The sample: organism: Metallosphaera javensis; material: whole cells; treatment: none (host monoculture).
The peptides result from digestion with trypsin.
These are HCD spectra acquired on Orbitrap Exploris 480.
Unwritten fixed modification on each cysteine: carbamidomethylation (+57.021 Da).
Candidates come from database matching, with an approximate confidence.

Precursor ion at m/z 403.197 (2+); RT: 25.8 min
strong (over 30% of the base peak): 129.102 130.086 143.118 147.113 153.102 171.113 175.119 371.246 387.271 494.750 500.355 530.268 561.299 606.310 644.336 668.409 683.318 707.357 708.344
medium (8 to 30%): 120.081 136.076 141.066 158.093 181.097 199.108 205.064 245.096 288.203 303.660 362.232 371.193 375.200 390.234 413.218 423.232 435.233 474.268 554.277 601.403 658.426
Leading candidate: PM(ox)SVAER [firm]
Mods: oxidation on M2 | Molecular formula: C32H56N10O12S | Theoretical neutral mass: 804.3800 Da | Intensity explained: 27% | Cleavages seen: 4 of 6 | Residues whose order the peaks leave open: P1-M2, A5-E6
Peak annotations: 175.119 = y_1 | 375.200 = y_3 | 474.268 = y_4 | 561.299 = y_5 | 245.096 = b_2 | 158.093 = y_1-NH3 | 644.336 = y_6-CH4SO | 181.097 = b_2-CH4SO